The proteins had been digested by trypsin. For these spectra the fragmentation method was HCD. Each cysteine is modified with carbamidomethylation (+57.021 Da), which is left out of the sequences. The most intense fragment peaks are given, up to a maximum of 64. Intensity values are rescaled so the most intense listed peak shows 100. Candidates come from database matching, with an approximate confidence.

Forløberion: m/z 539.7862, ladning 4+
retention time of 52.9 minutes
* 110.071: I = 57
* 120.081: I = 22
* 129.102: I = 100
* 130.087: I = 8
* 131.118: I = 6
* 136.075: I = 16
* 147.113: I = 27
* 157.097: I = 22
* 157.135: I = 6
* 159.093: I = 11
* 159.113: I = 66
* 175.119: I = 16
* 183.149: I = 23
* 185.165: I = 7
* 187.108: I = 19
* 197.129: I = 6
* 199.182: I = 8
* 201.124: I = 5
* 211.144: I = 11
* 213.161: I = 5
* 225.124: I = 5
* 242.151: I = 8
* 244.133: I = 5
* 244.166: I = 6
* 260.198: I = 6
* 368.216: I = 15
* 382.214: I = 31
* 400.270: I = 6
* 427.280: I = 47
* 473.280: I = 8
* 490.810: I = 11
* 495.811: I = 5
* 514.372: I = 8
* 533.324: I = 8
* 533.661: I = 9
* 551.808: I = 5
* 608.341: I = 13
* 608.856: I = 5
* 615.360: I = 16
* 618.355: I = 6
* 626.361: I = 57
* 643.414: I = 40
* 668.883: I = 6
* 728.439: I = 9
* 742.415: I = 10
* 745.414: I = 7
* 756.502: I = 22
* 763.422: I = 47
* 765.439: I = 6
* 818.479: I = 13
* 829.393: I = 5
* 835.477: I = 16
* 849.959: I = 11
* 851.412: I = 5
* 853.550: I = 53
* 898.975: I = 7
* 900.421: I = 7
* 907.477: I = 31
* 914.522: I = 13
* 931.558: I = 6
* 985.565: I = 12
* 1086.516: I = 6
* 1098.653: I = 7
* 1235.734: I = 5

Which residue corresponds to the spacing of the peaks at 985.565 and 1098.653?
The separation is 113.088, consistent with leucine or isoleucine (L/I) at residue mass 113.084.

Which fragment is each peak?
y1+ (147.113); y3+ (400.270); y5+ (615.360); y6+ (728.439); y7+ (914.522); y8+ (985.565); y9+ (1098.653); y10++ (618.355); y11++ (668.883); y12++ (742.415); y14++ (849.959); y15++ (907.477); b2+ (157.097); b3+ (244.133); y1-NH3+ (130.087); y15-NH3++ (898.975); a2+ (129.102); immonium H (110.071); immonium F (120.081); immonium W (159.093)

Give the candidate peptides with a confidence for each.
GVSVDSQFTHLAWINTPRK
How sure: 0.99

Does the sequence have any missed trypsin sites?
missed=1; after R18.

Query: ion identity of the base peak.
The peak at m/z 129.102 is a2+: the first 2 residues (GV), charge 1+, minus CO.

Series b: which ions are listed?
b2 and b3.

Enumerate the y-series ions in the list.
y1, y3, y5, y6, y7, y8, y9, y10, y11, y12, y14 and y15.